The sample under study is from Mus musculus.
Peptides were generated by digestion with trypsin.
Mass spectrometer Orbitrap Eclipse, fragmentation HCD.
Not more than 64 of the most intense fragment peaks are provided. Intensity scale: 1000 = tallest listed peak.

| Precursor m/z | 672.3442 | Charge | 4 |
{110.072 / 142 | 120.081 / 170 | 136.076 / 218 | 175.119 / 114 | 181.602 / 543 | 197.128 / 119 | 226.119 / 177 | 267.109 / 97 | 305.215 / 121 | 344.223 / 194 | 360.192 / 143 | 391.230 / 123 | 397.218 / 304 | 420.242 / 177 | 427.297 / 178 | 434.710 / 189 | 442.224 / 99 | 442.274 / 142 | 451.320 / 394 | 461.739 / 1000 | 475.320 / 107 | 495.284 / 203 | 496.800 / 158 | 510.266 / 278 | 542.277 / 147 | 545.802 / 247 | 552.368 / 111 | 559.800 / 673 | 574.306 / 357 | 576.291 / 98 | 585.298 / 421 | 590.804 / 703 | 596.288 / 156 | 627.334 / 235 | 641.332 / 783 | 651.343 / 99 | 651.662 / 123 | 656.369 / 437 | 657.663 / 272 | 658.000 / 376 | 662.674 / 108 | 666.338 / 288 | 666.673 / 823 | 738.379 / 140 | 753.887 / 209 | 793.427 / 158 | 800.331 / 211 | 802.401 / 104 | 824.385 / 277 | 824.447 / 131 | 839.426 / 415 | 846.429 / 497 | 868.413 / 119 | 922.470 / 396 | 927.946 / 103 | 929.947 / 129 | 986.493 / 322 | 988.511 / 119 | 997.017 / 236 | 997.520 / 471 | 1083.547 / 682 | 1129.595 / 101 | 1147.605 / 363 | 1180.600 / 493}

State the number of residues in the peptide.
Residues: 20.

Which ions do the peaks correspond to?
175.119  y1
738.379  y6
839.426  y7
986.493  y8
1083.547  y9
542.277  y9^2
1180.600  y10
590.804  y10^2
420.242  b1
656.369  b3
793.427  b4
397.218  b4^2
922.470  b5
461.739  b5^2
510.266  b6^2
559.800  b7^2
641.332  b8^2
753.887  b10^2
197.128  internal PV
226.119  internal PQ
267.109  internal HE
360.192  internal PVY
110.072  Imm-H
120.081  Imm-F
136.076  Imm-Y
305.215  cleaved tag

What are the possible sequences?
1. (+304.21)-DVHHEPVYPQPPFTFSELSR, 99%

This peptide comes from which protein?
DNA polymerase alpha subunit B (Pola2, P33611), residues 428 to 447.

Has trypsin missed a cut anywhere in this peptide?
No missed cleavages.

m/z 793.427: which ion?
At m/z 793.427 the ion is b4, which denotes the first 4 residues (DVHH), charge 1+.